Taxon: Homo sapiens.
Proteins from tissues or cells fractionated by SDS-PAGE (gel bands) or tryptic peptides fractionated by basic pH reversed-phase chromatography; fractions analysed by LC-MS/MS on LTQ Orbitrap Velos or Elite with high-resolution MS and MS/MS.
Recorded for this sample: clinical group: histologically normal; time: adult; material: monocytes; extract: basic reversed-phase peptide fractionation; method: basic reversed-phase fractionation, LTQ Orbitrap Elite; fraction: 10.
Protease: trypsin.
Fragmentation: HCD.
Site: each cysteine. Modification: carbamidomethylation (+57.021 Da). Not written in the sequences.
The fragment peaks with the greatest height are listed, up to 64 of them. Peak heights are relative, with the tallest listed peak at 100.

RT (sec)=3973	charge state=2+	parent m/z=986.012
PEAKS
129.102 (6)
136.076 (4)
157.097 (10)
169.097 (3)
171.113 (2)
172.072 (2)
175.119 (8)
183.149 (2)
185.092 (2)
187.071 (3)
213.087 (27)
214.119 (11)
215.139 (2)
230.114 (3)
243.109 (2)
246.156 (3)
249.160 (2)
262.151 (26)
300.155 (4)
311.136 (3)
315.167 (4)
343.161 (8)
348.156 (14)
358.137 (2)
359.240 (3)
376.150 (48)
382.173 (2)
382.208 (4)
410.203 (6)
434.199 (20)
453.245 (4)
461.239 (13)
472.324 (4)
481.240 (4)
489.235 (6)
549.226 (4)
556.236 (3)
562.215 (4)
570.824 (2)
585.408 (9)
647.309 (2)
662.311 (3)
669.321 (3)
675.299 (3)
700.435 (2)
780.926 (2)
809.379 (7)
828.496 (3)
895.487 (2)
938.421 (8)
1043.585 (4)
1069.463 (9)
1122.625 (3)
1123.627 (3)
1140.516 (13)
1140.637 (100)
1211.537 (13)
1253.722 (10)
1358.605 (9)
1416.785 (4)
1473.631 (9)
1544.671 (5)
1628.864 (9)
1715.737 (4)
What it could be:
#1 [+43.0058]-LGEPDYIPSQQDILLAR 99%
PTMs: carbamylation on the N-terminus | Elemental formula: C87H139N23O29 | Observed mass: 1970.009 Da | Stretches of unproven order: P4-D5, S9-Q10
Fragment annotation: y10 1140.64, internal PDY 376.15, internal PD 213.09, internal YIPS 461.24, b2 214.12, y11 1253.72, b1 157.10, y5 585.41, y14 1628.86, b3 343.16, y1 175.12, a1 129.10, internal PDYI 489.24, y9 1043.59, y12 1416.79, immonium Y 136.08, a3 315.17, y4 472.32, y10-H2O 13C 1123.63, y3 359.24, internal GE 187.07, y2 246.16, y7 828.50, y10-H2O 1122.63, internal PSQQD 556.24, internal PSQQDI 669.32, internal PS 185.09, y10²⁺ 570.82, y6 700.44